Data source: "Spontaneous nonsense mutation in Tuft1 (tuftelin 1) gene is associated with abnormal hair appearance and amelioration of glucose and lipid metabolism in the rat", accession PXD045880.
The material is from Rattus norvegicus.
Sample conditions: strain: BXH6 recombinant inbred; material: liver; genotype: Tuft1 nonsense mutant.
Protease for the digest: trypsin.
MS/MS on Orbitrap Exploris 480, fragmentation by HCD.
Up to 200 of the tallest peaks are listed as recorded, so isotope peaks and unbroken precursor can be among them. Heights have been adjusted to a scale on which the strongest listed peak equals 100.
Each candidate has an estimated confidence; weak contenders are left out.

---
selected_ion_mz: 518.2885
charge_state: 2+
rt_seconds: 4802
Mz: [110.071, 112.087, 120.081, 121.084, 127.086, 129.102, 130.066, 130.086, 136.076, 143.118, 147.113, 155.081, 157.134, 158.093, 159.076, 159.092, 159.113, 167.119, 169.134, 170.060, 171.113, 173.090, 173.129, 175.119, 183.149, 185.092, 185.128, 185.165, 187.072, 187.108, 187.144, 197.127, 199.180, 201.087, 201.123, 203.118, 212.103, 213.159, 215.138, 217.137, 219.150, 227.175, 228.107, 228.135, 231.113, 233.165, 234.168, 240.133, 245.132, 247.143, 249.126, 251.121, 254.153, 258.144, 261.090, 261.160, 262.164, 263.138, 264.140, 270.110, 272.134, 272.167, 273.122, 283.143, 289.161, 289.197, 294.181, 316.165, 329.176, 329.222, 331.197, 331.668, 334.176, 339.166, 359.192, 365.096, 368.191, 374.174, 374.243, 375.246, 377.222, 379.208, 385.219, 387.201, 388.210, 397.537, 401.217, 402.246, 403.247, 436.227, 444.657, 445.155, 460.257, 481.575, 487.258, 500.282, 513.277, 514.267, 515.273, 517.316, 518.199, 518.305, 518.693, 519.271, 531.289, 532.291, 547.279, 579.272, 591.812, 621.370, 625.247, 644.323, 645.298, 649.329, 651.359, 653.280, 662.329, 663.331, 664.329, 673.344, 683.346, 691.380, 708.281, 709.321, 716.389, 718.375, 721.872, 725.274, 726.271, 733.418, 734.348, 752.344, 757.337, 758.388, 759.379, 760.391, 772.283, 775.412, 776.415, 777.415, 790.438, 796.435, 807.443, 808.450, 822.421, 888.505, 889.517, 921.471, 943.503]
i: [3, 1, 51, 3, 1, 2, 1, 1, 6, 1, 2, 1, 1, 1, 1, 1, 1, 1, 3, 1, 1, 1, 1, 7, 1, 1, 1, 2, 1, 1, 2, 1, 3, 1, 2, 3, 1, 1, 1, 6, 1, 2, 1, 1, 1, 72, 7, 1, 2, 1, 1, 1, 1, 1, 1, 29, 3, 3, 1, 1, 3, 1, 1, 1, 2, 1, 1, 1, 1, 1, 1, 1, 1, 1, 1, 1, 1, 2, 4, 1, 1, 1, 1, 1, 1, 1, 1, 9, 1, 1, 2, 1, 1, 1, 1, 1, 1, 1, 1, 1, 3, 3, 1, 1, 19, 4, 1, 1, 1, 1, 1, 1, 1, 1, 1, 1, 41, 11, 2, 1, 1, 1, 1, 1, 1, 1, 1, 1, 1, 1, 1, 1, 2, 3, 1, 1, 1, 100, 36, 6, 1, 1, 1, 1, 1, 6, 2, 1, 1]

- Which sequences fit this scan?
  #1 FILMEINR (secure, 99%)

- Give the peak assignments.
  112.09 (imm. R-17) | 120.08 (imm. F) | 121.08 (imm. F+i) | 158.09 (y1-17) | 175.12 (y1) | 199.18 (int. IL-28) | 217.14 (int. LM-28) | 227.18 (int. IL) | 228.14 (int. IN) | 233.17 (a2) | 234.17 (a2+i) | 245.13 (int. LM) | 261.09 (int. ME) | 261.16 (b2) | 262.16 (b2+i) | 272.13 (y2-17) | 289.16 (y2) | 331.67 (y5^2) | 374.17 (int. LME) | 374.24 (b3) | 375.25 (b3+i) | 379.21 (y6-18^2) | 385.22 (y3-17) | 388.21 (y6^2) | 402.25 (y3) | 403.25 (y3+i) | 487.26 (int. ILME) | 513.28 (y4-18) | 531.29 (y4) | 532.29 (y4+i) | 644.32 (y5-18) | 645.30 (y5-17) | 662.33 (y5) | 663.33 (y5+i) | 664.33 (y5+2i) | 758.39 (y6-17) | 775.41 (y6) | 776.42 (y6+i) | 777.42 (y6+2i) | 888.51 (y7)

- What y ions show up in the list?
  y1, y2, y3, y4, y5, y6 and y7.

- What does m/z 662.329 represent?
  m/z 662.329 is assigned as y5, that is, the last 5 residues (MEINR), charge 1+.

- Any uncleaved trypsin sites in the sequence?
  Count: 0.

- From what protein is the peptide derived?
  Cytochrome P450 2C70 (Cyp2c70, P19225), residues 242 to 249; it is shared, with other genes numbering 1.